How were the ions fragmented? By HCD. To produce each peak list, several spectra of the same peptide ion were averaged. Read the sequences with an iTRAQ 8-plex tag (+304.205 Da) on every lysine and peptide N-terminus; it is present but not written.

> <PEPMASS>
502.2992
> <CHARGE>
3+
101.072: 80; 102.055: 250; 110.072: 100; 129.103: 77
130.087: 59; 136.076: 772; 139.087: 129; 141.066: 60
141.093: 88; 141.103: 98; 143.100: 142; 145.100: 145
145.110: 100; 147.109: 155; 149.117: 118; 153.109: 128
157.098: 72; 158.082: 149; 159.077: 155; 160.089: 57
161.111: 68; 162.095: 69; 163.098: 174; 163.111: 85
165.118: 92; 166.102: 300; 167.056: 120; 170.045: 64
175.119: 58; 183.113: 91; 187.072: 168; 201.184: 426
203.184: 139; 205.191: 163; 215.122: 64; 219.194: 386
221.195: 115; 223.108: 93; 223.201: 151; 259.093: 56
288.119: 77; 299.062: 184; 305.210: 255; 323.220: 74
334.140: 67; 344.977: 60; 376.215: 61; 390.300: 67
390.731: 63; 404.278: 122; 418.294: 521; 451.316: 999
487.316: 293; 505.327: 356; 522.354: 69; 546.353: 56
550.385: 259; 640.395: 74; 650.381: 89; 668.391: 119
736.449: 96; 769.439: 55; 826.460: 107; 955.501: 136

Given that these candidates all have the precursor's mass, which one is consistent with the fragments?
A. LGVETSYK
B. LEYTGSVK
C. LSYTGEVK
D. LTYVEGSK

C, namely LSYTGEVK. The b and y ions that match come to 2 for A, 4 for B, 9 for C and 2 for D.

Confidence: 99%
Interpreted peaks: y1 at 451.32, y2 at 550.39, y4 at 736.45, b1 at 418.29, b2 at 505.33, b3 at 668.39, b4 at 769.44, b5 at 826.46, b6 at 955.50, b2-H2O at 487.32, b3-H2O at 650.38, a1 at 390.30, a3 at 640.40, TGE internal at 288.12, immonium E at 102.06, immonium Y at 136.08, intact tag at 305.21